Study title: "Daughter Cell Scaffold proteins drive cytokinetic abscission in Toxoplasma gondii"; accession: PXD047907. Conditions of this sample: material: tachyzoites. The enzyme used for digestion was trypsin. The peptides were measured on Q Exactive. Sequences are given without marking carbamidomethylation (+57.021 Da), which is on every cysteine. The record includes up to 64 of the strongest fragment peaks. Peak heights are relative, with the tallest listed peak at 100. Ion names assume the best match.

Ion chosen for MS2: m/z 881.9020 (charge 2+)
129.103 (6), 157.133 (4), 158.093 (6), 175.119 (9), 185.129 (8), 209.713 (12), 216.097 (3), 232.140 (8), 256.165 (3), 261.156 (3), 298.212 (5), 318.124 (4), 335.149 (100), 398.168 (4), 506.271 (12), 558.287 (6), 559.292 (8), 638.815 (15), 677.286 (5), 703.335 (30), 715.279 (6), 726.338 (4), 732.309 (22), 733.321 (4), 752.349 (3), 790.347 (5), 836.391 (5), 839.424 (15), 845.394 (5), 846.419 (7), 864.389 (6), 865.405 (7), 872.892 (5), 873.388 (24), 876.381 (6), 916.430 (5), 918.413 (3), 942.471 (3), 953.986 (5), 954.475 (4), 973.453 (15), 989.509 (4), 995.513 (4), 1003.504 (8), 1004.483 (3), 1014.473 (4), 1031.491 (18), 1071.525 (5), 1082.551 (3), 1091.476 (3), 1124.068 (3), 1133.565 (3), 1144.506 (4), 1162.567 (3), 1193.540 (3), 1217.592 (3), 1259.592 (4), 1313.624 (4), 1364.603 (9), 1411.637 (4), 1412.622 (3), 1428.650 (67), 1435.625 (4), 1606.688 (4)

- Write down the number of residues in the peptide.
  16 residues.

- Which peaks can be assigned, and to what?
  AL-CO internal at 157.133, y1-NH3 at 158.093, y1 at 175.119, AL internal at 185.129, y2-NH3 at 318.124, y2 at 335.149, PAND internal at 398.168, y11^2 at 638.815, y12^2 at 703.335, y6-NH3 at 715.279, y6 at 732.309, b7 at 790.347, y7 at 845.394, precursor-H2O^2 at 872.892, precursor-NH3^2 at 873.388, y8 at 916.430, b9 at 918.413, y9 at 973.453, b10-NH3 at 1014.473, b10 at 1031.491, y11-NH3 at 1259.592, b13 at 1313.624, b14 at 1428.650

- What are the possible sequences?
  GNADEFRGALPANDCR
Assignment confidence: high

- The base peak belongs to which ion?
  For m/z 335.149, the assignment is y2: the last 2 residues (CR), charge 1+.

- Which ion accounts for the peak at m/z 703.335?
  That's y12^2 at m/z 703.335, in other words the last 12 residues (EFRGALPANDCR), charge 2+.

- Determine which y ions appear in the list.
  y1, y2, y6, y7, y8, y9, y11 and y12.